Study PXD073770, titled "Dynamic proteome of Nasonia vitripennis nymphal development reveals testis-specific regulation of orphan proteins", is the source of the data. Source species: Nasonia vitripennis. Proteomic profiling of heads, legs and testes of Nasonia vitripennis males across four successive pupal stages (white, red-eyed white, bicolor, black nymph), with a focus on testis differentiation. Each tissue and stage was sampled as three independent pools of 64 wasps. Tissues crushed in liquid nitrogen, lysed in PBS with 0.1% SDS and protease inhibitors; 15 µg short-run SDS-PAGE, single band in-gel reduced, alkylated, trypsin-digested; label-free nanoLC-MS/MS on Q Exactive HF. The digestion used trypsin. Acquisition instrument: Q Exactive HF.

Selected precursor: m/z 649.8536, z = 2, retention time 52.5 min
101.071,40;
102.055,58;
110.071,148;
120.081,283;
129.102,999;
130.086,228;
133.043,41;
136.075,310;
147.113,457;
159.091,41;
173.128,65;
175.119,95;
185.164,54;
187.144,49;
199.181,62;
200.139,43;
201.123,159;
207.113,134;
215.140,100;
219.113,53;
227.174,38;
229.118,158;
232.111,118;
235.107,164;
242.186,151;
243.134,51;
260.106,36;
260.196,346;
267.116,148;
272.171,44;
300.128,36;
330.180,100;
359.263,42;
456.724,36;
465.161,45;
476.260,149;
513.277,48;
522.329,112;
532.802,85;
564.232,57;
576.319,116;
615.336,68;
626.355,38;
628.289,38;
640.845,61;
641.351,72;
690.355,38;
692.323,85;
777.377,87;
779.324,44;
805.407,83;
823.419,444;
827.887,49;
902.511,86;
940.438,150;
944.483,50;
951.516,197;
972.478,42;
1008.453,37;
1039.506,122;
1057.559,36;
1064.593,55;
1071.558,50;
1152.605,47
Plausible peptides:
1. FSLKGEDYVLK, 0.99
Mods: none; Elemental formula: C61H95N13O18; Calculated monoisotopic mass: 1297.6918 Da; Explained intensity: 71%; Bonds covered: 8 of 10; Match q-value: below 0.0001; Organism: Nasonia vitripennis; Residues the ladder does not order: G5-D7
Annotated peaks:
immonium E	102.055
immonium F	120.081
y1-H2O	129.102
y1-NH3	130.086
immonium Y	136.075
y1	147.113
internal-SL-CO	173.128
internal-SL	201.123
a2	207.113
b2	235.107
y2-H2O	242.186
y2	260.196
b3-H2O	330.180
y3	359.263
internal-GEDY	465.161
y8²⁺	476.260
y4	522.329
y9²⁺	532.802
y10²⁺	576.319
precursor-H2O²⁺	640.845
precursor-H2O²⁺ isotope	641.351
b7	777.377
y7-H2O	805.407
y7	823.419
b8	940.438
y8	951.516
b9	1039.506
y9	1064.593